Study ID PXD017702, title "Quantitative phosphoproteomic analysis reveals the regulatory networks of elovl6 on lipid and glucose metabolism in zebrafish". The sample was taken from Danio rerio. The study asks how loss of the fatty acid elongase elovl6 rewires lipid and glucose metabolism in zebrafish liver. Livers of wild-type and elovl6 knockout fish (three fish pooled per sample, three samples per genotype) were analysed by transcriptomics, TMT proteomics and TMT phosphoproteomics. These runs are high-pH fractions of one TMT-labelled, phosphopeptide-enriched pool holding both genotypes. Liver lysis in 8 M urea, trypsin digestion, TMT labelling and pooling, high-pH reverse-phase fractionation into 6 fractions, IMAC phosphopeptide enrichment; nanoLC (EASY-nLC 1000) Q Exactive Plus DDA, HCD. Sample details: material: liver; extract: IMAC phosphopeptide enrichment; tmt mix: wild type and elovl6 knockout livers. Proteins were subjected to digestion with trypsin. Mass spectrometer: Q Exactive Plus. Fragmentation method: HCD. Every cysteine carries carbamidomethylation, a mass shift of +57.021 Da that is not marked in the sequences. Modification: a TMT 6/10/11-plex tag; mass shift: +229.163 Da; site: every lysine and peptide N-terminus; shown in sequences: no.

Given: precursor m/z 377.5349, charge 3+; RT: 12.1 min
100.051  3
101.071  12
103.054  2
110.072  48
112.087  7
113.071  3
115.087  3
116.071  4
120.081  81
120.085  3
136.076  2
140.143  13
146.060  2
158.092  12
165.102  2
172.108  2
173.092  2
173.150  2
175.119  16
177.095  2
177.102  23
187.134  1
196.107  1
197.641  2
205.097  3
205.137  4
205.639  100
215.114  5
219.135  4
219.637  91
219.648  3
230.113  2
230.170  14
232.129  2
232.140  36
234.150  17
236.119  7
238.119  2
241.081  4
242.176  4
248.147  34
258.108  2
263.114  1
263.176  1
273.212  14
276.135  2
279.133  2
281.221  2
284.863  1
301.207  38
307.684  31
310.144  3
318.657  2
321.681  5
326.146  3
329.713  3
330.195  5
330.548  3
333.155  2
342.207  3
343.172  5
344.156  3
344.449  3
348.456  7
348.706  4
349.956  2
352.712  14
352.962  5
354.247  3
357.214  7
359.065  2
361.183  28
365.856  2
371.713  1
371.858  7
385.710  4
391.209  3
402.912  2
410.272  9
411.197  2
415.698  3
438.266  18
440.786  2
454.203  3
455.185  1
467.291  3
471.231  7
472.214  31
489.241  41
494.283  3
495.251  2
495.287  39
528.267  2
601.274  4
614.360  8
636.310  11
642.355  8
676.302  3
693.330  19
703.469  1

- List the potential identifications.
  AHGFQEGR
Estimated confidence: high, 99%

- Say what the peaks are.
  immonium Q 101.071, immonium H 110.072, immonium R-NH3 112.087, immonium F 120.081, y1-NH3+ 158.092, y1+ 175.119, internal-GF-CO 177.102, internal-GF 205.097, y2-NH3+ 215.114, b2++ 219.637, internal-QE-CO 230.113, cleaved tag 230.170, y2+ 232.140, y4-H2O++ 236.119, b3++ 248.147, internal-QE 258.108, a1+ 273.212, internal-FQ 276.135, b1+ 301.207, y5-NH3++ 310.144, y5++ 318.657, b4++ 321.681, internal-GFQ 333.155, y3-H2O+ 343.172, y3-NH3+ 344.156, y3+ 361.183, prec-NH3+++ 371.858, b5++ 385.710, a2+ 410.272, y7++ 415.698, b2+ 438.266, a3+ 467.291, y4-H2O+ 471.231, y4-NH3+ 472.214, y4+ 489.241, b3+ 495.287, a4+ 614.360, y5+ 636.310, b4+ 642.355, y6-NH3+ 676.302, y6+ 693.330